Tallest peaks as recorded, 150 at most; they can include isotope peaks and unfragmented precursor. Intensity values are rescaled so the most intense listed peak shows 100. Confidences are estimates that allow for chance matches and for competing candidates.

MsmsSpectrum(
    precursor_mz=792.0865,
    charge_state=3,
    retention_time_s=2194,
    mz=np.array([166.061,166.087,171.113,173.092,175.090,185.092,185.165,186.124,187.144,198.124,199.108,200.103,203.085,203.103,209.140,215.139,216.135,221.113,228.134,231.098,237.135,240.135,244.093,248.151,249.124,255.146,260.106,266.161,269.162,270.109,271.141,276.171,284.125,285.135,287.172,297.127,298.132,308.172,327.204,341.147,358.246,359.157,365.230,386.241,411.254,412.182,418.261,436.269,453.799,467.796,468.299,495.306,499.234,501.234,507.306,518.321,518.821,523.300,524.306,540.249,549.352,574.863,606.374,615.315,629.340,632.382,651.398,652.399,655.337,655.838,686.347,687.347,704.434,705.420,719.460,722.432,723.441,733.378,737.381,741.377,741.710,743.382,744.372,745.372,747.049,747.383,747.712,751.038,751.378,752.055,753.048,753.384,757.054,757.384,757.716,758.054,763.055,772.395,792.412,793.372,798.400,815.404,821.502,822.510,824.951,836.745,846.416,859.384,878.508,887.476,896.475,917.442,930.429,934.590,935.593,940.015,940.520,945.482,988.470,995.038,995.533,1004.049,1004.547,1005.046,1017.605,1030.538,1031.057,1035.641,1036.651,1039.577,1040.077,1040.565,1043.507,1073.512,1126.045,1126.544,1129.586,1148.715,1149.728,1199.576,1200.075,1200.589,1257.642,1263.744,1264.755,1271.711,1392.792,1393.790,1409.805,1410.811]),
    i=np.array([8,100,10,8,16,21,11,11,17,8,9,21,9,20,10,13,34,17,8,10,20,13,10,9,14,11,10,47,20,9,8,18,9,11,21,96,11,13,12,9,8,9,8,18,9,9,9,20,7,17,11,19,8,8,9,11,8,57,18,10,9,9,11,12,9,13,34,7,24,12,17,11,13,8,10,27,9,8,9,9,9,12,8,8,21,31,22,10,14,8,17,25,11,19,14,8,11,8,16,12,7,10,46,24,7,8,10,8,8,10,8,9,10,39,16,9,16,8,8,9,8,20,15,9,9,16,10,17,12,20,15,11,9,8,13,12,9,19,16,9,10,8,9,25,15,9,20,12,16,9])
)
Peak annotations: y1 at 166.087 | y2 at 297.127 | b2 at 216.135 | b3 at 287.172 | b4 at 386.241 | b5 at 523.300 | b6 at 651.398 | b7 at 722.432 | b8 at 821.502 | b8(2+) at 411.254 | b9 at 934.590 | b9(2+) at 467.796 | b10 at 1035.641 | b10(2+) at 518.321 | b11 at 1148.715 | b11(2+) at 574.863 | b12 at 1263.744 | b12(2+) at 632.382 | b13 at 1392.792 | b18(2+) at 940.015 | b20(2+) at 1004.049 | b21(2+) at 1039.577 | b2-H2O at 198.124 | b2-NH3 at 199.108 | b3-H2O at 269.162 | b20-H2O(2+) at 995.038 | b21-NH3(2+) at 1031.057 | a4 at 358.246 | a5 at 495.306 | AV internal at 171.113 | AM-CO internal at 175.090 | KG internal at 186.124 | LT-CO internal at 187.144 | AAG internal at 200.103 | AM internal at 203.085 | TE-CO internal at 203.103 | VH-CO internal at 209.140 | LT internal at 215.139 | TE internal at 231.098 | VH internal at 237.135 | GAM internal at 260.106 | HK internal at 266.161 | AAGA internal at 271.141 | AVH internal at 308.172 | GTEA internal at 359.157 | VHK internal at 365.230 | KAVH internal at 436.269 | y2 iso1 at 298.132 | b9(2+) iso1 at 468.299 | b10(2+) iso1 at 518.821 | b5 iso1 at 524.306 | b6 iso1 at 652.399 | b7 iso1 at 723.441 | b8 iso1 at 822.510 | b9 iso1 at 935.593 | b18(2+) iso1 at 940.520 | b20-H2O(2+) iso1 at 995.533 | b20(2+) iso1 at 1004.547 | b20(2+) iso2 at 1005.046 | b10 iso1 at 1036.651 | b21(2+) iso1 at 1040.077 | b11 iso1 at 1149.728 | b12 iso1 at 1264.755 | b13 iso1 at 1393.790
Potential peptides:
1. SKAVHKAVLTIDEKGTEAAGAMF [99%]
Modifications: none
Chemical formula: C104H172N28O33S
Theoretical neutral mass: 2373.2362 Da
Mass error: +0.6 ppm
Backbone bonds with an ion: 16 of 22
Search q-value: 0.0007
Taxon: Homo sapiens

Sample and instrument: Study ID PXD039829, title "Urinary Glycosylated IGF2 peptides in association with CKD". The material is from Homo sapiens. Sample details: material: urine; method: CE-MS/MS, Orbitrap Velos, positive mode, HCD. The workflow contained no protease digestion step.